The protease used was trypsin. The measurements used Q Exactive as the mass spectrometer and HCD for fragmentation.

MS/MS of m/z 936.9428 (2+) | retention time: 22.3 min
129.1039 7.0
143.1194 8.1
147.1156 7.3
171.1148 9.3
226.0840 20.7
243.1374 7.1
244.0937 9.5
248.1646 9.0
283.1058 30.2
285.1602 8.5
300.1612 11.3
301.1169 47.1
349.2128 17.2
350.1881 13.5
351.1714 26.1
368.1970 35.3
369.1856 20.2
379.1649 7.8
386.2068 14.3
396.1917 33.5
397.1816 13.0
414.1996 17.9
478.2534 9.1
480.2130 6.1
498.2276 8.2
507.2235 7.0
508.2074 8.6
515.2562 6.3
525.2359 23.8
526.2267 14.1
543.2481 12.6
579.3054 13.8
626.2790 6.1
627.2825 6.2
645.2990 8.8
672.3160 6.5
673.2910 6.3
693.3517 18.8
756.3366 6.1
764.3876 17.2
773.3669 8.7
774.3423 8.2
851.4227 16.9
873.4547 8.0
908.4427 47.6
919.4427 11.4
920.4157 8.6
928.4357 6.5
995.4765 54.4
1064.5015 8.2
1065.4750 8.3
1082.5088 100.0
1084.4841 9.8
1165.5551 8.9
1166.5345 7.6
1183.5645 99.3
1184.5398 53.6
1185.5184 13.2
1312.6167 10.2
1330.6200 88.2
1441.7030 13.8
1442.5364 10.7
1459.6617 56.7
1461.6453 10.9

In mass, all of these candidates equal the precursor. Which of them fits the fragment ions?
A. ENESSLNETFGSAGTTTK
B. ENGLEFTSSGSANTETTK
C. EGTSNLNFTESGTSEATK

The answer is B, ENGLEFTSSGSANTETTK. Matched b and y ions: 4 for A, 18 for B and 3 for C.

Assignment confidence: 99%
Labelled peaks:
  129.1039 y1-H2O
  143.1194 int(GL-CO)
  147.1156 y1
  171.1148 int(GL)
  226.0840 b2-H2O
  243.1374 int(LE)
  244.0937 b2
  248.1646 y2
  283.1058 b3-H2O
  285.1602 int(NGL)
  300.1612 int(GLE)
  301.1169 b3
  349.2128 y3
  386.2068 a4
  396.1917 b4-H2O
  397.1816 b4-NH3
  414.1996 b4
  478.2534 y4
  515.2562 a5
  525.2359 b5-H2O
  526.2267 b5-NH3
  543.2481 b5
  579.3054 y5
  672.3160 b6-H2O
  673.2910 b6-NH3
  693.3517 y6
  764.3876 y7
  773.3669 b7-H2O
  774.3423 b7-NH3
  851.4227 y8
  908.4427 y9
  928.4357 precursor-NH3 2+
  995.4765 y10
  1064.5015 y11-H2O
  1065.4750 y11-NH3
  1082.5088 y11
  1165.5551 y12-H2O
  1166.5345 y12-NH3
  1183.5645 y12
  1312.6167 y13-H2O
  1330.6200 y13
  1459.6617 y14